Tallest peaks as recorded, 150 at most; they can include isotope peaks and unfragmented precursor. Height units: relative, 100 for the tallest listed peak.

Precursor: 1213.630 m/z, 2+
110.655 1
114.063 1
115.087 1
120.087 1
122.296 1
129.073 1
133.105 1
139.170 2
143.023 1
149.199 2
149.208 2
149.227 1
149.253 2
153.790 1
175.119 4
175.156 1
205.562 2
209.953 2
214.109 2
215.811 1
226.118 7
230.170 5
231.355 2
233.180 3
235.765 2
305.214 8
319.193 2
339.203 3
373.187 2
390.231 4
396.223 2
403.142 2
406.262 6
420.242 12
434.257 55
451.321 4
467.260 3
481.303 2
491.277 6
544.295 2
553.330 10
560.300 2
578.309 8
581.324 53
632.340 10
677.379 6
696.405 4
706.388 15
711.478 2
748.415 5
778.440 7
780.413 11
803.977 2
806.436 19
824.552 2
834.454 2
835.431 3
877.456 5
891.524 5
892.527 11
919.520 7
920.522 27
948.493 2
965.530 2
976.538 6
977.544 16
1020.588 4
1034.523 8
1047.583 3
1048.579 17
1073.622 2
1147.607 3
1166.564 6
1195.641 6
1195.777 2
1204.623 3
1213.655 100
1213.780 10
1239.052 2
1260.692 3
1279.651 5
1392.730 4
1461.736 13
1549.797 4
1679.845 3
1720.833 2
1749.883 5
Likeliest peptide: (+304.21)-DASVAEAW(+31.99)LIAQEPYLASR, strong
Modified residues: a TMTpro tag on the N-terminus and dioxidation on W8 | Elemental formula: C102[13C]7H169N25[15N]2O35 | Cleavages seen: 13 of 18 | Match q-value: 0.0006 | Protein: Spectrin beta chain, erythrocytic (Sptb, P15508)
Interpreted peaks: 175.119 y(1), 305.214 intact tag, 420.242 b(1), 491.277 b(2), 560.300 b(3)-H2O, 578.309 b(3), 677.379 b(4), 706.388 y(6), 748.415 b(5), 835.431 y(7), 877.456 b(6), 948.493 b(7), 1034.523 y(9), 1147.607 y(10), 1166.564 b(8), 1204.623 parent-H2O^2, 1260.692 y(11), 1279.651 b(9), 1392.730 b(10), 1461.736 y(12)-NH3, 1549.797 y(13), 1749.883 y(15)

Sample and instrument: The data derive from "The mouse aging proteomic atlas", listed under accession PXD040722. The origin of the sample is Mus musculus. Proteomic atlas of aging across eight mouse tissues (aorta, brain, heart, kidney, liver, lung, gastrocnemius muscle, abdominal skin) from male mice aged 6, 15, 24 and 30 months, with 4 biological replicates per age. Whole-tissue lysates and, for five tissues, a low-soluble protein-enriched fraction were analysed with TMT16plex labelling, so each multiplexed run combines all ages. Sample details: strain: C57BL/6J; genotype: wild type; mixed in run: ages 6, 15, 24 and 30 months. Digested with trypsin. Recorded on Orbitrap Fusion Lumos.